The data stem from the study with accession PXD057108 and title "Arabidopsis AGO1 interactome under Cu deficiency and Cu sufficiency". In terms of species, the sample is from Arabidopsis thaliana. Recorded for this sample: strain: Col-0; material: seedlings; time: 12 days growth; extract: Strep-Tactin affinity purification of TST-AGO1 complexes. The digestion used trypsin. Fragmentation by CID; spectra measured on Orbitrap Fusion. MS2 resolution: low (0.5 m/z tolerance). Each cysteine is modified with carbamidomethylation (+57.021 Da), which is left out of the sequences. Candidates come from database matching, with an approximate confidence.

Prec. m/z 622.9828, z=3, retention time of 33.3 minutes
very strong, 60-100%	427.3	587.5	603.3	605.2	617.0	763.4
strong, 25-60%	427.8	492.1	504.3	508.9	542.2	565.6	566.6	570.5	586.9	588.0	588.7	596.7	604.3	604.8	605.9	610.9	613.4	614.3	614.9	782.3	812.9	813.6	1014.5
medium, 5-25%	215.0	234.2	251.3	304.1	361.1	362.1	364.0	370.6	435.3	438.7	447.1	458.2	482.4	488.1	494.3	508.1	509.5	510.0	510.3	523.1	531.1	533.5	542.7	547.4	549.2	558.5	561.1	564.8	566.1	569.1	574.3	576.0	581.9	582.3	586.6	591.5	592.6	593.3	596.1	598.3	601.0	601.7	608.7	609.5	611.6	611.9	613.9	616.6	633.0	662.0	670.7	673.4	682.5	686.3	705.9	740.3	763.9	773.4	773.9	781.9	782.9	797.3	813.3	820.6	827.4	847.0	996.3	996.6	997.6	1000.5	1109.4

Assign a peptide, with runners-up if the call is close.
EIVGENTRDIHVAEER
Reliability: confident, 99%
Alternative assignments: none in contention

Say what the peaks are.
| m/z | ion |
|---|---|
| 427.3 | y7^2+ |
| 763.4 | y13^2+ |
| 603.3 | y5 |
| 617.0 | prec-H2O^3+ |
| 812.9 | y14^2+ |
| 613.4 | y10^2+ |
| 604.3 | y5 iso1 |
| 1014.5 | b9 |
| 504.3 | y4 |
| 782.3 | b14^2+ |
| 847.0 | b15^2+ |
| 633.0 | b11^2+ |
| 740.3 | y6 |
| 304.1 | y2 |
| 682.5 | b12^2+ |
| 508.1 | b9^2+ |
| 370.6 | y6^2+ |

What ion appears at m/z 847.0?
For m/z 847.0, the assignment is b15^2+: the first 15 residues (EIVGENTRDIHVAEE), charge 2+.